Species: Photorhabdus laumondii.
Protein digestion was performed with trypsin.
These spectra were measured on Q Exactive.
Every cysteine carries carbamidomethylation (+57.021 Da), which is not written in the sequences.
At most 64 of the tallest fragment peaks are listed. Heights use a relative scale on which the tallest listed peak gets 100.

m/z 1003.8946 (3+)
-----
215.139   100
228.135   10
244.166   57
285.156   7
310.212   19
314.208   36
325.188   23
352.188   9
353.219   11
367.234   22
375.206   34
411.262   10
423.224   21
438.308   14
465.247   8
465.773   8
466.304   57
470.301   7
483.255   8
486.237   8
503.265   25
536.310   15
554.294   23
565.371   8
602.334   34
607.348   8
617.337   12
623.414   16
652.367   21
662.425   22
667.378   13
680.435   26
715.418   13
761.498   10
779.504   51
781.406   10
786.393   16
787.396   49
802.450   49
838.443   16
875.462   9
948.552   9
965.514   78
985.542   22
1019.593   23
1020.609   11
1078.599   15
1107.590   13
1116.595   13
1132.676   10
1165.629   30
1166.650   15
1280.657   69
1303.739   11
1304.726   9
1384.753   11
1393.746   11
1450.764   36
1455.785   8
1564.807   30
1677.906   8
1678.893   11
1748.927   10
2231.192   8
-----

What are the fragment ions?
244.17 y2, 375.21 y3, 503.27 y4, 602.33 y5, 715.42 y6, 802.45 y7, 965.51 y8, 483.26 y8^2+, 1078.60 y9, 1165.63 y10, 1280.66 y11, 1393.75 y12, 1450.76 y13, 1564.81 y14, 1748.93 y16, 2231.19 y21, 215.14 b2, 314.21 b3, 411.26 b4, 623.41 b6, 680.44 b7, 779.50 b8, 486.24 y4-17, 662.43 b7-18, 761.50 b8-18, 228.14 int. VQ, 285.16 int. LNG, 310.21 int. LVP, 325.19 int. PVQ, 353.22 int. GVPV, 367.23 int. PVLG, 466.30 int. PVLGV, 554.29 int. PVQSAA, 1166.65 y10 iso1

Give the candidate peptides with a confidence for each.
TLVPVLGVPVQSAALNGIDSLYSIVQMPK, 99%

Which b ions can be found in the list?
b2, b3, b4, b6, b7 and b8.